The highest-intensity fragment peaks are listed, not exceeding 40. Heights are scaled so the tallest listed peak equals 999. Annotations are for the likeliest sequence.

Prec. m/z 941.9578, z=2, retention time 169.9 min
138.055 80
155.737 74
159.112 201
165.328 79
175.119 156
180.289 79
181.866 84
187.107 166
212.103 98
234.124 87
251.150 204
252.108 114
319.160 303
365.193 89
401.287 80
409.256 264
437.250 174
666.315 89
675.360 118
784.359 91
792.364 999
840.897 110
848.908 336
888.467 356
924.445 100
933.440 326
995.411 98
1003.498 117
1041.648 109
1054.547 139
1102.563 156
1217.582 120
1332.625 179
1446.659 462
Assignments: 175.119 is y1; 401.287 is y3; 675.360 is y5; 888.467 is y7; 1003.498 is y8; 1102.563 is y9; 1217.582 is y10; 1332.625 is y11; 1446.659 is y12; 792.364 is y13++; 848.908 is y14++; 187.107 is b2; 437.250 is b4; 666.315 is b6; 159.112 is a2; 409.256 is a4; 933.440 is precursor-NH3++; 251.150 is LH internal; 252.108 is HN internal; 365.193 is LHN internal
Proposed peptide: SVLHNDDVDNVNC[+57.0215]LIR
Assignment confidence: 99%
PTMs: carbamidomethylation on C13
Molecular formula: C77H127N25O28S
Theoretical neutral mass: 1881.9003 Da
Precursor error: +0.4 ppm
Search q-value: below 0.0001
Protein: JmjC domain-containing protein (TRIADDRAFT_63974, B3RX21)
Observed mass: 1881.901 Da
Order not shown by the fragments: S1-V2, N10-V11, N12-C13

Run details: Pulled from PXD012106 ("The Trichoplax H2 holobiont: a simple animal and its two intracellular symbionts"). The sample analysed here came from Trichoplax sp. H2. Experimental condition: material: whole animals. Digestion of the proteins employed trypsin. The instrument in this experiment was Q Exactive; ions were fragmented by HCD.